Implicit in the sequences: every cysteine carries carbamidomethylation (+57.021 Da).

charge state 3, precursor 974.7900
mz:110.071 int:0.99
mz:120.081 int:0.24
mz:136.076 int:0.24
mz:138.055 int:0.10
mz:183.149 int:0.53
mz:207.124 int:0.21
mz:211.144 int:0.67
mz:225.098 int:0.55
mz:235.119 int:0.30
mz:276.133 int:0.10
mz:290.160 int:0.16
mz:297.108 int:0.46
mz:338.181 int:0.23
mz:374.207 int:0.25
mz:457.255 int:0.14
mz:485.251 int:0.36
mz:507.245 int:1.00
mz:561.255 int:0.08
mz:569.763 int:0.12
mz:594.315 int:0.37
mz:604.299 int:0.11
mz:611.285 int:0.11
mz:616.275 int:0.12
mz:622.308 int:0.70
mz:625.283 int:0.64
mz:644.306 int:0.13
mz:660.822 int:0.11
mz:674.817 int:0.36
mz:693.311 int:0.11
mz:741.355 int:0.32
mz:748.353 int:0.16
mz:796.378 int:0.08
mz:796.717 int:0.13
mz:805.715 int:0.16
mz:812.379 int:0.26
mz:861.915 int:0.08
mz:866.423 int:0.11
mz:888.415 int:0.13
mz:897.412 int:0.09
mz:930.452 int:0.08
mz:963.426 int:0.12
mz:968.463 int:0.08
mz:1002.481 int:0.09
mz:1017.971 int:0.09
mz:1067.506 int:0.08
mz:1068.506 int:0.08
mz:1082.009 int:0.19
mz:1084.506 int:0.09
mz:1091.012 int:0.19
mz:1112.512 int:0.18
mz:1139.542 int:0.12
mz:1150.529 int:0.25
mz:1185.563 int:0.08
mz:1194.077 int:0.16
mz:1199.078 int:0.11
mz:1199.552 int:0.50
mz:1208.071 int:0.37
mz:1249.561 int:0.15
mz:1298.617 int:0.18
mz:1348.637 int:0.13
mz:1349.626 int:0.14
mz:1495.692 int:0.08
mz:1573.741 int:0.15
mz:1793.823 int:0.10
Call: HSLFHPEDTGQVFQVSHSFPHPLYD via the M+1 peak
Reliability: 0.90
Alternatives: none in contention
Modified residues: none
Elemental formula: C135H185N35O39
Explained intensity: 84%
Backbone bonds with an ion: 17 of 24
Protein match: Prostate-specific antigen (KLK3, P07288)
Protein positions: 78-102
Observed mass: 2921.348 Da (M+1 peak)
Order not shown by the fragments: H1-S2, P6-D8, T9-G10, H17-S18, P22-L23, Y24-D25
Matched peaks: 110.071 = imm(H), 120.081 = imm(F), 136.076 = imm(Y), 183.149 = int(PL-CO), 207.124 = int(HP-CO), 211.144 = int(PL), 225.098 = b2, 235.119 = int(HP), 276.133 = int(FQ), 297.108 = y2, 338.181 = b3, 374.207 = int(PLY), 457.255 = a4, 485.251 = b4, 507.245 = y4, 561.255 = b10++, 594.315 = a5, 604.299 = b5-H2O, 616.275 = b11-H2O++, 622.308 = b5, 625.283 = b11++, 644.306 = y5, 674.817 = b12++, 741.355 = y6, 748.353 = b13++, 812.379 = b14++, 861.915 = b15++, 888.415 = y7, 963.426 = b8, 968.463 = parent-H2O+++, 1082.009 = b19-H2O++, 1091.012 = b19++, 1112.512 = y9, 1139.542 = b20++, 1150.529 = y20++, 1199.552 = y10, 1208.071 = b21++, 1249.561 = b11, 1298.617 = y11, 1348.637 = b12, 1495.692 = b13, 1573.741 = y13

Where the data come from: Taxon: Homo sapiens. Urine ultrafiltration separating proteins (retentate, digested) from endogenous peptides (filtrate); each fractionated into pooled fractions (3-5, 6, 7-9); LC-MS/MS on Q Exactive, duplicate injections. Fragmentation used: HCD.